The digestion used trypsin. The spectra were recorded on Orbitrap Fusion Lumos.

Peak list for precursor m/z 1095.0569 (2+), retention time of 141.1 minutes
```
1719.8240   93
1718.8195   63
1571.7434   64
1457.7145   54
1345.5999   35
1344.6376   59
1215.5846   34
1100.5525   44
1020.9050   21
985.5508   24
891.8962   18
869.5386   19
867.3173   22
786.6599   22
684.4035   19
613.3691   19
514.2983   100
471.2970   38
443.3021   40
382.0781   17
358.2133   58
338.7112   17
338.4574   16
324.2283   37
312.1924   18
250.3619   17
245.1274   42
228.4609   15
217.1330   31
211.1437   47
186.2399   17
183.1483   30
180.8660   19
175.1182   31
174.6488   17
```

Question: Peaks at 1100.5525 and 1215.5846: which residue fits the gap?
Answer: gap=115.0321; residue=aspartate (D); residue mass=115.0269

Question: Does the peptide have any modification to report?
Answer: No.

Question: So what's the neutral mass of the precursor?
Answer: The m/z less the proton mass (1.00728), all multiplied by 2, is 2188.099 Da.

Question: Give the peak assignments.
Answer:
ion	m/z
y1 +R	175.1182
y4 +PLE	514.2983
y5 +V	613.3691
y6 +A	684.4035
y9 +TAE	985.5508
y10 +D	1100.5525
y11 +D	1215.5846
y12 +E	1344.6376
y13 +L	1457.7145
y14 +N	1571.7434
y15 +F	1718.8195
b2 +FP	245.1274
b3 +L	358.2133
b4 +I	471.2970
a2	217.1330
a4	443.3021
PL-CO internal	183.1483
PL internal	211.1437
PLI internal	324.2283
y15 isotope	1719.8240

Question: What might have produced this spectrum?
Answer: FPLIFNLEDDTAEAVPLER, probability 99%

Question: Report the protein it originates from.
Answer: Arylsulfatase G (ARSG, Q96EG1), residues 452 to 470.

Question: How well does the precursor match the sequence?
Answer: m/z calculated: 1095.0599. Resulting error: -2.7 ppm.

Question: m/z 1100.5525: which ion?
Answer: You are looking at y10 at m/z 1100.5525, which corresponds to the last 10 residues (DTAEAVPLER), charge 1+.